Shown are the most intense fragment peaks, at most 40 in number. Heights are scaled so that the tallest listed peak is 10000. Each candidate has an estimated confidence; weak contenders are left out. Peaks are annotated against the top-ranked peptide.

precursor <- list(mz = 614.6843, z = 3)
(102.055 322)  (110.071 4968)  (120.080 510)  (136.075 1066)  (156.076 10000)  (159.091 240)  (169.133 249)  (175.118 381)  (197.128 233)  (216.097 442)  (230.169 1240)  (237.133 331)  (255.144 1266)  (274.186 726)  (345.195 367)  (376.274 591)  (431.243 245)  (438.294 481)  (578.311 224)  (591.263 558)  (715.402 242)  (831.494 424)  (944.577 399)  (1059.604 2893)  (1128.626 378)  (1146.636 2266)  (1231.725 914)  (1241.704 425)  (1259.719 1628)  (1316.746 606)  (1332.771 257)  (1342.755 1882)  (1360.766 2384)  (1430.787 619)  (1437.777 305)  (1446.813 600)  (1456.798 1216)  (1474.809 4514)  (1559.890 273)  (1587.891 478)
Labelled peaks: {"y1+": 156.076, "immonium H": 110.071, "b9+": 1474.809, "b5+": 1059.604, "b8+": 1360.766, "b6+": 1146.636, "b8-H2O+": 1342.755, "b7+": 1259.719, "y2+": 255.144, "cleaved tag": 230.169, "b9-H2O+": 1456.798, "a7+": 1231.725, "a9+": 1446.813, "b10+": 1587.891, "internal TN": 216.097, "b7-H2O+": 1241.704, "b3+": 831.494, "b4+": 944.577, "b6-H2O+": 1128.626, "b1+": 345.195, "y2-H2O+": 237.133, "immonium E": 102.055, "a10+": 1559.890, "a8+": 1332.771}
Rank 1: [TMT6plex]-DK[TMT6plex]ELDSLTNIVH
Probability: 99%
Other possibilities: none in contention
Explained intensity: 85% | Bond coverage: 10 of 11 | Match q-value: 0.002 | Observed mass: 1841.031 Da | Termini: one end was not made by the enzyme

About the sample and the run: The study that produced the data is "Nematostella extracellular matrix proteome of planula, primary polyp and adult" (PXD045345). organism=Nematostella vectensis. Recorded for this sample: material: decellularized mesoglea (extracellular matrix). Proteins were proteolysed with trypsin. Mass spectrometer: Q Exactive.